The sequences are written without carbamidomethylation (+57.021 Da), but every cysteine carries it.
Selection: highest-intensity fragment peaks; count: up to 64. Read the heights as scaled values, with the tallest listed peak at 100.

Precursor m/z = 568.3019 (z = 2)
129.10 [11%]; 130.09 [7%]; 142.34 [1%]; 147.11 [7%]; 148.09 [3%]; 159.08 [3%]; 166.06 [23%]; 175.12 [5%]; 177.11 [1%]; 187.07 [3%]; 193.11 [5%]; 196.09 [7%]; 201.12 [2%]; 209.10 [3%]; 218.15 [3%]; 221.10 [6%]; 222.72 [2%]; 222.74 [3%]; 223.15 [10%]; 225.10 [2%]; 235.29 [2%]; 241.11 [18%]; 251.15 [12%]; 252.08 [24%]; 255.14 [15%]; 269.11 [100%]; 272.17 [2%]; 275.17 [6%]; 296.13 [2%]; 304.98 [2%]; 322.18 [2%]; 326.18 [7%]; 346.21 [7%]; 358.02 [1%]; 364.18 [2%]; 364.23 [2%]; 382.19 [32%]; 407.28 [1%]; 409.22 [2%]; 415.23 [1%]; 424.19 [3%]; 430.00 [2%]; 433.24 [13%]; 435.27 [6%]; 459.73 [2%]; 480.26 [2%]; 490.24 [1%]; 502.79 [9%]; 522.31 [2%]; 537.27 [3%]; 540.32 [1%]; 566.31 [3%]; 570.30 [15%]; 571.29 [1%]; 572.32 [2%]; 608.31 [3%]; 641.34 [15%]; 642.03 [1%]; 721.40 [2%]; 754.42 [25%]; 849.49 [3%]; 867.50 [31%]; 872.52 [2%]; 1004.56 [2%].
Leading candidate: MHLLAHSAGAK
Chance of being right: 99%
PTMs: none; Molecular formula: C49H82N16O13S; Calculated mass: 1134.5968 Da; Precursor error: -6.6 ppm; Intensity explained: 72%; Bonds covered: 10 of 10; Taxon: Mus musculus; Neutral mass: 1134.589 Da; Order not fixed by the main ion series: none
What each peak is:
m/z 147.11: y1
m/z 218.15: y2
m/z 275.17: y3
m/z 346.21: y4
m/z 433.24: y5
m/z 570.30: y6
m/z 641.34: y7
m/z 754.42: y8
m/z 867.50: y9
m/z 1004.56: y10
m/z 502.79: y10++
m/z 269.11: b2
m/z 382.19: b3
m/z 566.31: b5
m/z 459.73: b9++
m/z 129.10: y1-H2O
m/z 130.09: y1-NH3
m/z 201.12: y2-NH3
m/z 415.23: y5-H2O
m/z 849.49: y9-H2O
m/z 364.18: b3-H2O
m/z 241.11: a2
m/z 159.08: int(SA)
m/z 209.10: int(AH)
m/z 223.15: int(HL-CO)
m/z 225.10: int(HS)
m/z 251.15: int(HL)
m/z 296.13: int(AHS)
m/z 322.18: int(LAH)
m/z 364.23: int(HLL)
m/z 409.22: int(LAHS)
m/z 435.27: int(HLLA)

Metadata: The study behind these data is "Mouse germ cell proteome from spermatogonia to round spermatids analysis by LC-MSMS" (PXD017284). The sample material stems from Mus musculus. The sample: material: male germ cells; fraction: fraction 5. The digestion used trypsin. The fragmentation method was HCD, and the measurements were made on Q Exactive HF.